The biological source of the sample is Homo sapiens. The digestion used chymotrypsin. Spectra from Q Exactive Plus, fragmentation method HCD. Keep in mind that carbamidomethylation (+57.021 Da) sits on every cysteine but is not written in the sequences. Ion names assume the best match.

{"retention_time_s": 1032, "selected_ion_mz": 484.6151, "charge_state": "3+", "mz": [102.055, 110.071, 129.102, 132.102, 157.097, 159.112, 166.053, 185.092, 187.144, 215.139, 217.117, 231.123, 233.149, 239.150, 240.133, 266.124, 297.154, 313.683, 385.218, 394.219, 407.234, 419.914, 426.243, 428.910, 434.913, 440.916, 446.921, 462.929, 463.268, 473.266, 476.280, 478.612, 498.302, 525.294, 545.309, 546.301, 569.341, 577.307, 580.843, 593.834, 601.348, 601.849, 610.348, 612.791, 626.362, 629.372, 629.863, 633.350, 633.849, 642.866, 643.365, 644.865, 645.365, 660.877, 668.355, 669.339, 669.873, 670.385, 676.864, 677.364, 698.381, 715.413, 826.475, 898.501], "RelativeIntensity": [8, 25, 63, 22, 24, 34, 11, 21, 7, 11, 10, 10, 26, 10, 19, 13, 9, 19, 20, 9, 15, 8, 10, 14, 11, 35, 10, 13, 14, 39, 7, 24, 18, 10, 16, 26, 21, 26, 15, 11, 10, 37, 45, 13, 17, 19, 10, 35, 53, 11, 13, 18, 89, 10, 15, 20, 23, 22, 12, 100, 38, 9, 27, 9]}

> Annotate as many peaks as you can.
132.102 = y1, 233.149 = y2, 626.362 = y5, 313.683 = y5++, 385.218 = b3, 498.302 = b4, 569.341 = b5, 698.381 = b6, 826.475 = b7, 546.301 = b9++, 610.348 = b10++, 660.877 = b11++, 215.139 = y2-H2O, 239.150 = b2-NH3, 473.266 = b8-H2O++, 601.348 = b10-H2O++, 670.385 = a6, 478.612 = p-H2O+++, 394.219 = int KHQ, 102.055 = imm E, 110.071 = imm H

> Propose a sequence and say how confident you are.
- RVELAEKHQKTL | high, 99%